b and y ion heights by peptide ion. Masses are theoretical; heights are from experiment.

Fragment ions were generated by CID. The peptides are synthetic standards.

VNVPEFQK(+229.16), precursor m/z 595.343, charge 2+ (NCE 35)
m/z=214.119 height=0.13 ann=b2 | m/z=313.187 height=0.12 ann=b3 | m/z=376.276 height=0.10 ann=y1 | m/z=439.253 height=1.00 ann=y5^2+ | m/z=488.787 height=0.31 ann=y6^2+ | m/z=504.334 height=0.08 ann=y2 | m/z=539.282 height=0.02 ann=b5 | m/z=545.808 height=0.01 ann=y7^2+ |
m/z=651.403 height=0.08 ann=y3 | m/z=686.351 height=0.04 ann=b6 | m/z=780.445 height=0.03 ann=y4 | m/z=814.409 height=0.06 ann=b7 | m/z=877.498 height=0.64 ann=y5 | m/z=976.567 height=0.02 ann=y6

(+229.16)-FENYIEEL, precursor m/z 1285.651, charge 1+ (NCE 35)
m/z=377.239 height=0.02 ann=b1 | m/z=506.281 height=0.14 ann=b2 | m/z=620.324 height=0.24 ann=b3 | m/z=783.387 height=0.64 ann=b4 | m/z=896.472 height=0.63 ann=b5 | m/z=1025.514 height=0.82 ann=b6 | m/z=1154.557 height=1.00 ann=b7

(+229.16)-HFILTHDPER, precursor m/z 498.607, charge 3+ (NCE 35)
m/z=175.119 height=0.06 ann=y1 | m/z=257.652 height=0.04 ann=b2^2+ | m/z=314.194 height=0.14 ann=b3^2+ | m/z=327.154 height=0.32 ann=y5^2+ | m/z=367.229 height=0.07 ann=b1 | m/z=370.736 height=0.15 ann=b4^2+ | m/z=377.678 height=0.21 ann=y6^2+ | m/z=401.214 height=0.82 ann=y3 |
m/z=421.260 height=0.06 ann=b5^2+ | m/z=434.220 height=0.17 ann=y7^2+ | m/z=489.790 height=0.13 ann=b6^2+ | m/z=490.762 height=0.03 ann=y8^2+ | m/z=514.298 height=0.18 ann=b2 | m/z=516.241 height=0.22 ann=y4 | m/z=547.303 height=1.00 ann=b7^2+ | m/z=564.296 height=0.02 ann=y9^2+ |
m/z=595.830 height=0.01 ann=b8^2+ | m/z=627.382 height=0.31 ann=b3 | m/z=653.300 height=0.28 ann=y5 | m/z=660.351 height=0.18 ann=b9^2+ | m/z=740.466 height=0.17 ann=b4 | m/z=754.348 height=0.20 ann=y6 | m/z=841.513 height=0.11 ann=b5 | m/z=867.432 height=0.08 ann=y7

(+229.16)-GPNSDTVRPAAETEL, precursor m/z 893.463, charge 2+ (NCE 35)
m/z=287.192 height=0.05 ann=b1 | m/z=498.287 height=0.06 ann=b3 | m/z=528.785 height=0.10 ann=b8^2+ | m/z=585.319 height=0.05 ann=b4 | m/z=601.307 height=0.02 ann=y11^2+ | m/z=648.349 height=0.07 ann=b11^2+ | m/z=700.346 height=1.00 ann=b5 | m/z=701.844 height=0.29 ann=y13^2+ |
m/z=712.870 height=0.33 ann=b12^2+ | m/z=730.362 height=0.13 ann=y7 | m/z=750.370 height=0.04 ann=y14^2+ | m/z=763.394 height=0.13 ann=b13^2+ | m/z=801.394 height=0.12 ann=b6 | m/z=827.915 height=0.42 ann=b14^2+ | m/z=886.463 height=0.02 ann=y8 | m/z=900.462 height=0.08 ann=b7 |
m/z=985.531 height=0.06 ann=y9 | m/z=1056.564 height=0.15 ann=b8 | m/z=1086.579 height=0.75 ann=y10 | m/z=1201.606 height=0.05 ann=y11 | m/z=1288.638 height=0.05 ann=y12 | m/z=1402.681 height=0.01 ann=y13 | m/z=1424.733 height=0.01 ann=b12 | m/z=1499.734 height=0.12 ann=y14

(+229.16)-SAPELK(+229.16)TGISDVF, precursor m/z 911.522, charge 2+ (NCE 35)
m/z=317.202 height=0.02 ann=b1 | m/z=388.239 height=0.04 ann=b2 | m/z=542.842 height=0.04 ann=b6^2+ | m/z=593.366 height=0.02 ann=b7^2+ | m/z=614.335 height=0.04 ann=b4 | m/z=621.877 height=0.05 ann=b8^2+ | m/z=678.419 height=0.08 ann=b9^2+ | m/z=721.935 height=0.04 ann=b10^2+ |
m/z=727.419 height=0.02 ann=b5 | m/z=779.448 height=1.00 ann=b11^2+ | m/z=828.982 height=0.33 ann=b12^2+ | m/z=1084.677 height=0.02 ann=b6 | m/z=1095.625 height=0.02 ann=y8 | m/z=1208.709 height=0.03 ann=y9 | m/z=1434.804 height=0.07 ann=y11 | m/z=1505.841 height=0.02 ann=y12

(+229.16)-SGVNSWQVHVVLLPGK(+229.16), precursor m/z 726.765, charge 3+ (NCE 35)
m/z=376.276 height=0.10 ann=y1 | m/z=433.297 height=0.03 ann=y2 | m/z=473.292 height=0.05 ann=b3 | m/z=530.350 height=0.80 ann=y3 | m/z=546.361 height=0.02 ann=y8^2+ | m/z=612.820 height=0.40 ann=b9^2+ | m/z=643.434 height=0.19 ann=y4 | m/z=659.924 height=0.09 ann=y10^2+ |
m/z=662.354 height=0.54 ann=b10^2+ | m/z=674.367 height=0.02 ann=b5 | m/z=711.888 height=0.50 ann=b11^2+ | m/z=756.518 height=0.14 ann=y5 | m/z=768.430 height=1.00 ann=b12^2+ | m/z=796.480 height=0.02 ann=y12^2+ | m/z=824.972 height=0.66 ann=b13^2+ | m/z=855.586 height=0.20 ann=y6 |
m/z=860.446 height=0.01 ann=b6 | m/z=902.009 height=0.02 ann=b15^2+ | m/z=954.655 height=0.07 ann=y7 | m/z=988.505 height=0.04 ann=b7 | m/z=1087.573 height=0.09 ann=b8 | m/z=1091.714 height=0.01 ann=y8 | m/z=1224.632 height=0.05 ann=b9

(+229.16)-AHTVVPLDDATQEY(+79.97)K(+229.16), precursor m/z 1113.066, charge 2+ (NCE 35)
m/z=376.276 height=0.06 ann=y1 | m/z=438.266 height=0.11 ann=b2 | m/z=539.314 height=0.20 ann=b3 | m/z=619.305 height=0.10 ann=y2 | m/z=638.382 height=0.45 ann=b4 | m/z=639.776 height=0.14 ann=y8^2+ | m/z=737.451 height=1.00 ann=b5 | m/z=739.396 height=0.06 ann=b12^2+ |
m/z=744.845 height=0.01 ann=y10^2+ | m/z=748.348 height=0.01 ann=y3 | m/z=794.379 height=0.02 ann=y11^2+ | m/z=834.503 height=0.01 ann=b6 | m/z=894.437 height=0.01 ann=y13^2+ | m/z=947.588 height=0.04 ann=b7 | m/z=962.966 height=0.04 ann=y14^2+ | m/z=977.454 height=0.06 ann=y5 |
m/z=1048.491 height=0.42 ann=y6 | m/z=1062.615 height=0.41 ann=b8 | m/z=1163.518 height=0.42 ann=y7 | m/z=1177.641 height=0.33 ann=b9 | m/z=1248.679 height=0.04 ann=b10 | m/z=1278.545 height=0.06 ann=y8 | m/z=1349.726 height=0.02 ann=b11 | m/z=1391.629 height=0.19 ann=y9 |
m/z=1477.785 height=0.03 ann=b12 | m/z=1488.682 height=0.67 ann=y10 | m/z=1587.750 height=0.17 ann=y11 | m/z=1606.827 height=0.05 ann=b13 | m/z=1686.819 height=0.05 ann=y12 | m/z=1787.867 height=0.04 ann=y13 | m/z=1849.857 height=0.02 ann=b14 | m/z=1924.926 height=0.01 ann=y14

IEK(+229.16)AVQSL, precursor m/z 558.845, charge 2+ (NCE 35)
m/z=219.134 height=0.08 ann=y2 | m/z=243.134 height=0.05 ann=b2 | m/z=336.218 height=0.03 ann=b4^2+ | m/z=347.193 height=0.26 ann=y3 | m/z=385.752 height=0.12 ann=b5^2+ | m/z=437.782 height=0.03 ann=y6^2+ | m/z=446.261 height=0.13 ann=y4 | m/z=449.782 height=0.52 ann=b6^2+ |
m/z=493.298 height=0.53 ann=b7^2+ | m/z=502.303 height=0.17 ann=y7^2+ | m/z=517.298 height=0.06 ann=y5 | m/z=600.392 height=0.21 ann=b3 | m/z=671.429 height=0.20 ann=b4 | m/z=770.497 height=1.00 ann=b5 | m/z=874.556 height=0.09 ann=y6 | m/z=898.556 height=0.22 ann=b6

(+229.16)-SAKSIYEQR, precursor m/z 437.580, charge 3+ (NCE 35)
m/z=175.119 height=0.30 ann=y1 | m/z=216.614 height=0.03 ann=y3^2+ | m/z=258.671 height=0.06 ann=b3^2+ | m/z=298.145 height=0.13 ann=y4^2+ | m/z=302.187 height=0.12 ann=b4^2+ | m/z=303.178 height=0.40 ann=y2 | m/z=317.202 height=0.06 ann=b1 | m/z=354.687 height=0.05 ann=y5^2+ |
m/z=358.729 height=0.29 ann=b5^2+ | m/z=388.239 height=0.32 ann=b2 | m/z=398.203 height=0.12 ann=y6^2+ | m/z=440.260 height=0.01 ann=b6^2+ | m/z=462.251 height=0.04 ann=y7^2+ | m/z=504.782 height=0.20 ann=b7^2+ | m/z=516.334 height=0.79 ann=b3 | m/z=568.811 height=0.16 ann=b8^2+ |
m/z=595.283 height=1.00 ann=y4 | m/z=603.366 height=0.08 ann=b4 | m/z=708.367 height=0.14 ann=y5 | m/z=716.450 height=0.06 ann=b5 | m/z=795.400 height=0.10 ann=y6

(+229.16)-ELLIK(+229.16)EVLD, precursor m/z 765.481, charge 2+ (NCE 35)
m/z=359.213 height=0.10 ann=b1 | m/z=472.297 height=0.10 ann=b2 | m/z=473.295 height=0.02 ann=y6^2+ | m/z=528.365 height=0.18 ann=b5^2+ | m/z=585.381 height=0.15 ann=b3 | m/z=586.379 height=0.05 ann=y8^2+ | m/z=592.886 height=0.82 ann=b6^2+ | m/z=642.421 height=0.75 ann=b7^2+ |
m/z=698.963 height=1.00 ann=b8^2+ | m/z=832.498 height=0.13 ann=y5 | m/z=945.582 height=0.11 ann=y6 | m/z=1055.723 height=0.02 ann=b5 | m/z=1058.666 height=0.08 ann=y7 | m/z=1171.750 height=0.08 ann=y8

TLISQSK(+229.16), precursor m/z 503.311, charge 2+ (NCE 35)
m/z=215.139 height=0.47 ann=b2 | m/z=328.223 height=0.32 ann=b3 | m/z=339.703 height=0.08 ann=y4^2+ | m/z=376.276 height=0.51 ann=y1 | m/z=396.245 height=0.89 ann=y5^2+ | m/z=415.255 height=0.39 ann=b4 | m/z=463.308 height=1.00 ann=y2 | m/z=543.314 height=0.33 ann=b5 |
m/z=591.366 height=0.31 ann=y3 | m/z=630.346 height=0.26 ann=b6 | m/z=678.398 height=0.98 ann=y4 | m/z=791.482 height=0.25 ann=y5

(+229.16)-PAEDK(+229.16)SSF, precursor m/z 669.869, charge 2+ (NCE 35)
m/z=398.260 height=0.09 ann=b2 | m/z=500.297 height=0.23 ann=b5^2+ | m/z=527.303 height=0.21 ann=b3 | m/z=543.813 height=0.27 ann=b6^2+ | m/z=587.329 height=0.65 ann=b7^2+ | m/z=642.330 height=1.00 ann=b4 | m/z=697.408 height=0.94 ann=y4 | m/z=812.435 height=0.22 ann=y5 |
m/z=941.478 height=0.10 ann=y6 | m/z=999.588 height=0.01 ann=b5 | m/z=1012.515 height=0.07 ann=y7